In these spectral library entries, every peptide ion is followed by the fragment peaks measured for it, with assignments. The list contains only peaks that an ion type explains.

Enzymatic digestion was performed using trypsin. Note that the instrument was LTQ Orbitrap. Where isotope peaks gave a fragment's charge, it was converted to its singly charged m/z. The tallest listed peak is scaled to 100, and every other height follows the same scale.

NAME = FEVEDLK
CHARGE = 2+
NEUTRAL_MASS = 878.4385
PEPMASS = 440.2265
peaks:
84.080: 5 = K-NH3 immonium
86.096: 9 = L/I immonium
102.055: 6 = E immonium
120.080: 100 = F immonium
129.102: 10 = y1-H2O
130.086: 5 = y1-NH3
147.113: 12 = y1
201.123: 4 = EV-CO internal
229.118: 7 = EV internal
242.185: 3 = y2-H2O
245.077: 6 = ED internal
249.123: 44 = a2
260.197: 37 = y2
277.118: 17 = b2
344.145: 18 = VED internal
375.224: 8 = y3
473.188: 4 = EVED internal
486.256: 6 = y4-H2O
504.267: 10 = y4
603.335: 40 = y5
714.365: 6 = y6-H2O
732.379: 19 = y6
Est. probability: 99%

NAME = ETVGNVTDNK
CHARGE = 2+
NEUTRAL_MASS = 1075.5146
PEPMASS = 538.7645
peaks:
84.044: 6 = E-H2O immonium
84.080: 5 = K-NH3 immonium
102.055: 6 = a1
129.102: 19 = y1-H2O
147.112: 9 = y1
173.128: 10 = TV-CO internal
183.114: 4 = TV-H2O internal
201.123: 8 = TV internal
203.103: 15 = a2
213.087: 32 = b2-H2O
231.097: 13 = b2
261.156: 34 = y2
271.140: 9 = VGN internal
312.155: 12 = b3-H2O
369.177: 8 = b4-H2O
376.184: 15 = y3
477.231: 50 = y4
483.221: 5 = b5-H2O
576.298: 27 = y5
582.287: 8 = b6-H2O
673.310: 5 = y6-NH3
690.342: 25 = y6
730.336: 21 = y7-NH3
747.362: 100 = y7
846.430: 40 = y8
Est. probability: 99%

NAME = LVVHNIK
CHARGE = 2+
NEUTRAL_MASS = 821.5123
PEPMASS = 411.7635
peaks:
72.080: 27 = V immonium
84.080: 13 = K-NH3 immonium
86.096: 91 = L/I immonium
110.071: 7 = H immonium
129.102: 10 = y1-H2O
130.086: 8 = y1-NH3
147.112: 16 = y1
185.165: 94 = a2
213.160: 22 = b2
237.134: 20 = VH internal
252.108: 17 = HN internal
256.152: 8 = y4++
351.177: 33 = VHN internal
374.240: 23 = y3
464.261: 19 = VHNI internal
511.298: 43 = y4
563.335: 7 = b5
610.367: 100 = y5
709.432: 34 = y6
Est. probability: 99%

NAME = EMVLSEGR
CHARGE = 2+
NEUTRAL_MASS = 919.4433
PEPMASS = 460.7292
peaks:
84.044: 3 = E-H2O immonium
86.096: 25 = L/I immonium
102.054: 3 = a1
104.053: 2 = M immonium
158.092: 2 = y1-NH3
175.118: 6 = y1
185.164: 8 = VL-CO internal
201.123: 2 = LS internal
213.160: 3 = VL internal
215.112: 4 = y2-NH3
232.140: 21 = y2
233.095: 33 = a2
243.079: 8 = b2-H2O
261.090: 21 = b2
281.155: 2 = y5++
342.148: 8 = b3-H2O
360.157: 3 = b3
361.182: 13 = y3
431.190: 3 = y4-NH3
448.214: 95 = y4
543.287: 5 = y5-H2O
561.298: 100 = y5
643.340: 2 = y6-NH3
660.366: 68 = y6
791.401: 3 = y7
Est. probability: 99%

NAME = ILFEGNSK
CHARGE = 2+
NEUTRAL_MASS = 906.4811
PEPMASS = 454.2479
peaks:
120.080: 11 = F immonium
129.101: 6 = y1-H2O
199.180: 56 = a2
227.175: 15 = b2
405.208: 21 = y4
534.252: 14 = y5
681.318: 100 = y6
794.399: 26 = y7
Est. probability: 98%